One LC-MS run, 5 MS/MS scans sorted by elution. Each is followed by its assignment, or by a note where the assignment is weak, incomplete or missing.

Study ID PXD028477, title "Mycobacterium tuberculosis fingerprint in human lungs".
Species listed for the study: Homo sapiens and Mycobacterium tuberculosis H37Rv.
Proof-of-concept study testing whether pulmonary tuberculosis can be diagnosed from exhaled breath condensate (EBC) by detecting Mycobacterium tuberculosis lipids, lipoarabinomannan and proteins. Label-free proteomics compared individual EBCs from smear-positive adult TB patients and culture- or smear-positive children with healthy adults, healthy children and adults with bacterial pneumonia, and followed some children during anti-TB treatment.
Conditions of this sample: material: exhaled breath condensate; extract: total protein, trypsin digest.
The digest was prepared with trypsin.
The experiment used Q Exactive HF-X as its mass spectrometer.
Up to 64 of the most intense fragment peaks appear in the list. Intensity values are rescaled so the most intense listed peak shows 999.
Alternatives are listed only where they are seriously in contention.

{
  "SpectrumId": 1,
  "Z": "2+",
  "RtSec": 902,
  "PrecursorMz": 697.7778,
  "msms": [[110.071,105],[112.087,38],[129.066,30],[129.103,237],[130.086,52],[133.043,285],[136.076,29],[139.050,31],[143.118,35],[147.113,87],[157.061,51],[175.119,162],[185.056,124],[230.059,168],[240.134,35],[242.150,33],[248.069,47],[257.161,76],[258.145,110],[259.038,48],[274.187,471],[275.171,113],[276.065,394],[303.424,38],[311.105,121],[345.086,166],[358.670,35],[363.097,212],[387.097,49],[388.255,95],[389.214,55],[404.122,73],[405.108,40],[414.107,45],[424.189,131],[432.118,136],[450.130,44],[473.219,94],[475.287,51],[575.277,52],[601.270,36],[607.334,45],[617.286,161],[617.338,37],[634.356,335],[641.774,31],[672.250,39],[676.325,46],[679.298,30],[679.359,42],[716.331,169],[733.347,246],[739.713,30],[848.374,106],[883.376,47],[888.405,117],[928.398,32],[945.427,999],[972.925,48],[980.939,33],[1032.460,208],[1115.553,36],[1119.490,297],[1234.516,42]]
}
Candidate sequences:
1. C[+57.0215]DSSPDSAE[+57.0215]DVR	70%
Neutral mass: 1393.541 Da
Labelled peaks: y1 at 175.119 | y2 at 274.187 | y3 at 389.214 | y4 at 575.277 | y6 at 733.347 | y7 at 848.374 | y8 at 945.427 | y8 2+ at 473.219 | y9 at 1032.460 | y10 at 1119.490 | y11 at 1234.516 | b2 at 276.065 | b3 at 363.097 | b4 at 450.130 | y2-NH3 at 257.161 | y8-NH3 at 928.398 | b3-H2O at 345.086 | b4-H2O at 432.118 | a1 at 133.043 | a2 at 248.069 | internal PDSAE[+57.0215]D at 672.250 | imm R-NH3 at 112.087

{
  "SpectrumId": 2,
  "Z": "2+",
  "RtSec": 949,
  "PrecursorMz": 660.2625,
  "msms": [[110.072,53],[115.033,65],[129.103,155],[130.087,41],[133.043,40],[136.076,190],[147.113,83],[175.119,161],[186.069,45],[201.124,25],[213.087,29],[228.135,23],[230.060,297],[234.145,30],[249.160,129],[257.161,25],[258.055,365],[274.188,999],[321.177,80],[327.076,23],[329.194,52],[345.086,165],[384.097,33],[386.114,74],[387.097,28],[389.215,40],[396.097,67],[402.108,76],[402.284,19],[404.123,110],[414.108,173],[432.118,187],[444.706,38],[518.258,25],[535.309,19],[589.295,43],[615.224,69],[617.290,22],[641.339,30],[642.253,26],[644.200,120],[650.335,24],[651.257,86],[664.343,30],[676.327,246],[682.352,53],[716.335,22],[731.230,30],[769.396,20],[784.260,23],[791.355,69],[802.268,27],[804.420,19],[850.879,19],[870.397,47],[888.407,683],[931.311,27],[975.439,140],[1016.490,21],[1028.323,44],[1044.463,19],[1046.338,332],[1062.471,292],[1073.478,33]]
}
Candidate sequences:
1. C[+57.0215]D[-18.0106]SSPDSAEDVR	90%
Neutral mass: 1318.510 Da; Residues the ladder does not order: C1-D2
Labelled peaks: y1 at 175.119 | y2 at 274.188 | y3 at 389.215 | y4 at 518.258 | y5 at 589.295 | y6 at 676.327 | y7 at 791.355 | y8 at 888.407 | y8 2+ at 444.706 | y9 at 975.439 | y10 at 1062.471 | b2 at 258.055 | b3 at 345.086 | b4 at 432.118 | b6 at 644.200 | b7 at 731.230 | b8 at 802.268 | b9 at 931.311 | b10 at 1046.338 | y2-NH3 at 257.161 | y8-H2O at 870.397 | y10-H2O at 1044.463 | b3-H2O at 327.076 | b4-H2O at 414.108 | b8-H2O at 784.260 | b10-H2O at 1028.323 | a1 at 133.043 | a2 at 230.060 | a4 at 404.123 | precursor-H2O 2+ at 651.257 | internal PD at 213.087 | internal PDSAED at 615.224

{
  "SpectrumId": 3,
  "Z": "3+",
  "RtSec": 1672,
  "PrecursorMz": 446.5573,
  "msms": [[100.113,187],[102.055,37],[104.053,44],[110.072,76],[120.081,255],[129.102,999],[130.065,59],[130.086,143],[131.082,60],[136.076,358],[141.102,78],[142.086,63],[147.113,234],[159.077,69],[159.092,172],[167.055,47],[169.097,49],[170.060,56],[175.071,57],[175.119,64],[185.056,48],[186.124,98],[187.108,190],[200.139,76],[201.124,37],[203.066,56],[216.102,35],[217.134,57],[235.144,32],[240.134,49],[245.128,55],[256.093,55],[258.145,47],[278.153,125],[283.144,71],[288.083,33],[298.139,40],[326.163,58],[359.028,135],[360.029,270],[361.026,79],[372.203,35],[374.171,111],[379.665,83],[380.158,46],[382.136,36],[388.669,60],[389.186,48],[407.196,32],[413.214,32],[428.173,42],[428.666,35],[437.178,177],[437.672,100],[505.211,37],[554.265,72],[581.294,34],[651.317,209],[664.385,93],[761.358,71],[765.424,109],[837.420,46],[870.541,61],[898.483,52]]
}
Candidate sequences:
1. GKWEK[+58.0055]PFEMK	75%
Neutral mass: 1336.650 Da
Labelled peaks: y1 at 147.113 | y2 at 278.153 | y3 at 407.196 | y4 at 554.265 | y5 at 651.317 | y5 2+ at 326.163 | y6 at 837.420 | b2 at 186.124 | b3 at 372.203 | y1-H2O at 129.102 | y1-NH3 at 130.086 | y3-H2O at 389.186 | b2-NH3 at 169.097 | internal PFE at 374.171 | internal PFEM at 505.211 | imm E at 102.055 | imm M at 104.053 | imm F at 120.081 | imm W at 159.092

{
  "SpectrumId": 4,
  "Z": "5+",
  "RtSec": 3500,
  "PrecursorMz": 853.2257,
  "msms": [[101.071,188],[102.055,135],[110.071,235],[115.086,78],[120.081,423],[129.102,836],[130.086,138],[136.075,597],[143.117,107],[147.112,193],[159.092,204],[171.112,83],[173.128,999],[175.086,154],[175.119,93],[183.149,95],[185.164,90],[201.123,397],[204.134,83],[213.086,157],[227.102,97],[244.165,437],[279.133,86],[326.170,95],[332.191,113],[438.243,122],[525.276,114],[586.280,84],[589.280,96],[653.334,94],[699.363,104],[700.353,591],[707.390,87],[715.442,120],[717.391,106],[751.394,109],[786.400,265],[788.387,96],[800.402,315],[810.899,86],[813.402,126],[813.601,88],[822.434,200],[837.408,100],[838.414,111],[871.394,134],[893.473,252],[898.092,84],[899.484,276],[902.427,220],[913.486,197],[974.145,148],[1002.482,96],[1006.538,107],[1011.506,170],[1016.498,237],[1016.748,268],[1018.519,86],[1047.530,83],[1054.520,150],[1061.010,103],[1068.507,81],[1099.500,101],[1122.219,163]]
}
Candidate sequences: unknown
Neutral mass: 4261.092 Da

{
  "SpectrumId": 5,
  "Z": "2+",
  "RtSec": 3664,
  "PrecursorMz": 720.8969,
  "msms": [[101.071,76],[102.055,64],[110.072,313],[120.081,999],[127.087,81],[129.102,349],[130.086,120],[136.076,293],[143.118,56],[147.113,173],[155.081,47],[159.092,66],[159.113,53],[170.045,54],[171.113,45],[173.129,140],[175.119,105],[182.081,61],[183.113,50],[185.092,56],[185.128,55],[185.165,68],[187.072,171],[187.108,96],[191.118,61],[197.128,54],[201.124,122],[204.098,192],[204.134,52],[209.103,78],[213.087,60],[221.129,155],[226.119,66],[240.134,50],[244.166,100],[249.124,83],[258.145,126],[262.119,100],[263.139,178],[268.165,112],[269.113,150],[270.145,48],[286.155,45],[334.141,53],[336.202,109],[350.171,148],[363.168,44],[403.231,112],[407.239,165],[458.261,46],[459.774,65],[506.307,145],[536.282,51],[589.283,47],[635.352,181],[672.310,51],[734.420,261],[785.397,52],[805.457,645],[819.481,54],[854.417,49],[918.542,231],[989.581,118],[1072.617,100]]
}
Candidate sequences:
1. VVHAVEVALATFNA	99%
Taxon: Bos taurus; Neutral mass: 1439.779 Da; Residues the ladder does not order: V1-H3, T11-F12, N13-A14
Labelled peaks: y2 at 204.098 | b3 at 336.202 | b4 at 407.239 | b5 at 506.307 | b6 at 635.352 | b7 at 734.420 | b8 at 805.457 | b8 2+ at 403.231 | b9 at 918.542 | b9 2+ at 459.774 | b10 at 989.581 | y2-NH3 at 187.072 | y3-NH3 at 334.141 | b11-H2O at 1072.617 | internal AV-CO at 143.118 | internal AV at 171.113 | internal AL at 185.128 | internal HA at 209.103 | internal TF-CO at 221.129 | internal TF at 249.124 | internal FN at 262.119 | internal TFN at 363.168 | imm E at 102.055 | imm H at 110.072 | imm F at 120.081